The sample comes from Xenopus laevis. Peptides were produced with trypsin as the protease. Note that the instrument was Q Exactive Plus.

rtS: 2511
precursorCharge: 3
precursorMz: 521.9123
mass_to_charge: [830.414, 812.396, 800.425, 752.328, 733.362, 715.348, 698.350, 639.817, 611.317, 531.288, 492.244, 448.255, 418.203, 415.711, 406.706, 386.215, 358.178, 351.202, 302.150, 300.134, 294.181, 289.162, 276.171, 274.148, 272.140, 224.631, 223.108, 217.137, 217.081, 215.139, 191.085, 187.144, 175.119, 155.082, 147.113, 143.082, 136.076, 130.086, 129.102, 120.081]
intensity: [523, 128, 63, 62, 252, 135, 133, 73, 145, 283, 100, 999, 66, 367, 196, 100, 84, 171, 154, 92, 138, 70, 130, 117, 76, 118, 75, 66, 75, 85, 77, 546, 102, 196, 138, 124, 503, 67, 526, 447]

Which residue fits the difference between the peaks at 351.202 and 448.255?
That is a gap of 97.053, so it matches proline (P) (residue mass 97.053).

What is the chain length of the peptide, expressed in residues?
It has 13 residues.

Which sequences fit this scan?
FKTDMENSYPGFK (0.99)

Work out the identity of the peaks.
imm F 120.081
y1-H2O 129.102
y1-NH3 130.086
imm Y 136.076
y1 147.113
internal-PG 155.082
internal-TD 217.081
y4++ 224.631
b2 276.171
y2 294.181
internal-PGF 302.150
y3 351.202
y4 448.255
b4 492.244
y5 611.317
y6 698.350
b6 752.328
y7 812.396

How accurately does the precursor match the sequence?
The mass error is +4.8 ppm, as the calculated m/z is 521.9098.

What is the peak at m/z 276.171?
The ion observed at m/z 276.171 is b2. It represents the first 2 residues (FK), charge 1+.